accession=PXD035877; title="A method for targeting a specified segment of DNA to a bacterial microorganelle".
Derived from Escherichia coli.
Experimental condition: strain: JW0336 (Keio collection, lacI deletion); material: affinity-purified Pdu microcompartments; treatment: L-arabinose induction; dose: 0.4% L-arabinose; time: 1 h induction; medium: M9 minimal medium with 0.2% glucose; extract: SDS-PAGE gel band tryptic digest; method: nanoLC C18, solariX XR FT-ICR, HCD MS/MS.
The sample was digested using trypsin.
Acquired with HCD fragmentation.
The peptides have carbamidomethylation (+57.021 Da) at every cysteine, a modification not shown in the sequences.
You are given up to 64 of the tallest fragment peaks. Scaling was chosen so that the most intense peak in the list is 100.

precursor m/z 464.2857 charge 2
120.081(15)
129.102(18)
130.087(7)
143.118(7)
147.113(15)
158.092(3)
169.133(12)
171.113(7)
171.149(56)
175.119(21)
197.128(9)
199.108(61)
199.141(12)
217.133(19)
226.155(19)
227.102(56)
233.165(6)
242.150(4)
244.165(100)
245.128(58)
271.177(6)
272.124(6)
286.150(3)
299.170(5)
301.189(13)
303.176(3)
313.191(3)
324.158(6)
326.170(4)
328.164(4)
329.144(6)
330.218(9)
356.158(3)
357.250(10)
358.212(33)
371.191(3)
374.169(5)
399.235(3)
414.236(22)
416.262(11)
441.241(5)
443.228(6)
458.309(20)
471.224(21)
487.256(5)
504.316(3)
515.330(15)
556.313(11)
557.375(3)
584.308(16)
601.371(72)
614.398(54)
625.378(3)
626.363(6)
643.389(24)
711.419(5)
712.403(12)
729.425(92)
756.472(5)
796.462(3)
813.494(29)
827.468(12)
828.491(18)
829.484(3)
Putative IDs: {"VVDGVGILR": "almost certain, 99%"}
Modified residues: none
Monoisotopic mass: 926.5549 Da
Explained intensity: 29%
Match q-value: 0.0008
Protein match: Probable phosphatase YcdX (ycdX, Q8X9J6)
Species: Escherichia coli
Neutral mass: 926.557 Da
Stretches of unproven order: G6-L8
Annotated peaks: 729.43 is y7, 171.15 is a2, 614.40 is y6, 175.12 is y1, 458.31 is y4, 828.49 is y8, 712.40 is y7-NH3, 199.14 is b2, 272.12 is int. VDG, 329.14 is int. DGVG, 271.18 is y2-NH3, 711.42 is y7-H2O, 557.38 is y5, 158.09 is y1-NH3, 371.19 is b4
Probable co-eluting peptide: VPEPFIPK (2+), giving 147.11 is y1, 197.13 is b2, 244.17 is y2, 326.17 is b3, 357.25 is y3, 504.32 is y4, 601.37 is y5, 827.47 is y7